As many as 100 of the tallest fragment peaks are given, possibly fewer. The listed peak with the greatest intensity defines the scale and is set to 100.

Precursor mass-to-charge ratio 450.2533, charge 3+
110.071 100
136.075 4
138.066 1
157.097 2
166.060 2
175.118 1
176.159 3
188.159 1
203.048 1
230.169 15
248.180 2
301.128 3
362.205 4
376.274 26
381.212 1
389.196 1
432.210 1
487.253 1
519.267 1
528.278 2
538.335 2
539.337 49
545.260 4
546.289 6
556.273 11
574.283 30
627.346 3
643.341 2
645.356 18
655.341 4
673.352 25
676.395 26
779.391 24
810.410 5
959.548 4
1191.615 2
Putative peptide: [TMT6plex]-C[Carbamidomethyl]PSVHYK[TMT6plex]
Confidence in the match: almost certain
PTMs: a TMT 6/10/11-plex tag on the N-terminus, carbamidomethylation on C1 and a TMT 6/10/11-plex tag on K7; Formula: C55[13C]8H99N13[15N]2O15S; Calculated monoisotopic mass: 1347.7375 Da; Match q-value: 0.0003; Measured neutral mass: 1347.738 Da; Order not shown by the fragments: none
Peak annotations: H immonium = 110.071 | Y immonium = 136.075 | intact tag = 230.169 | internal HY = 301.128 | a1+ = 362.205 | y1+ = 376.274 | b2+ = 487.253 | y2+ = 539.337 | a3+ = 546.289 | b3-H2O+ = 556.273 | b3+ = 574.283 | a4+ = 645.356 | b4-H2O+ = 655.341 | b4+ = 673.352 | y3+ = 676.395 | b5+ = 810.410 | y6+ = 959.548

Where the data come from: Sampled organism(s): Nematostella vectensis. Sample details: material: decellularized mesoglea (extracellular matrix). Digestion: trypsin. Spectra were acquired on Q Exactive.